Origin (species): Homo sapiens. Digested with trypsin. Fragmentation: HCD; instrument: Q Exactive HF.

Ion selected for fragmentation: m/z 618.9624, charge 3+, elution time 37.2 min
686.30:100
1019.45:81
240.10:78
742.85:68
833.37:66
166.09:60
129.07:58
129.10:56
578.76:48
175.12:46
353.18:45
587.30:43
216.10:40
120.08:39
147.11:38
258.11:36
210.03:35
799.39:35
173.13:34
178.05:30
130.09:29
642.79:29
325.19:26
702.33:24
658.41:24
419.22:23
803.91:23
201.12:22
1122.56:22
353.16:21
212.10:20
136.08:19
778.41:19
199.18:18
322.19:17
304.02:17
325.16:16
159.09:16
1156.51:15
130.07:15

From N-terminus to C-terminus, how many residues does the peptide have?
A total of 15 residues.

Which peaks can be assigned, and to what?
120.08 imm. F
129.07 int. GA
159.09 imm. W
173.13 int. LS-CO
175.12 y(1)
201.12 int. LS
216.10 int. SGA
240.10 b(2)-H2O
258.11 b(2)
322.19 y(2)
353.16 int. SGAH
353.18 b(3)-H2O
578.76 y(8)^2+
587.30 y(4)
642.79 y(10)^2+
686.30 y(11)^2+
702.33 y(5)
742.85 y(12)^2+
799.39 y(13)^2+
833.37 y(6)
1019.45 y(7)
1156.51 y(8)

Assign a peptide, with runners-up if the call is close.
EQLLSGAHWMDQHFR (prob. 99%)

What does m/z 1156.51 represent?
Ion y(8) is the peak at m/z 1156.51: the last 8 residues (HWMDQHFR), charge 1+.

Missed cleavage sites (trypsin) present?
None present.

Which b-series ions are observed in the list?
b2.

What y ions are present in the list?
y1, y2, y4, y5, y6, y7, y8, y10, y11, y12 and y13.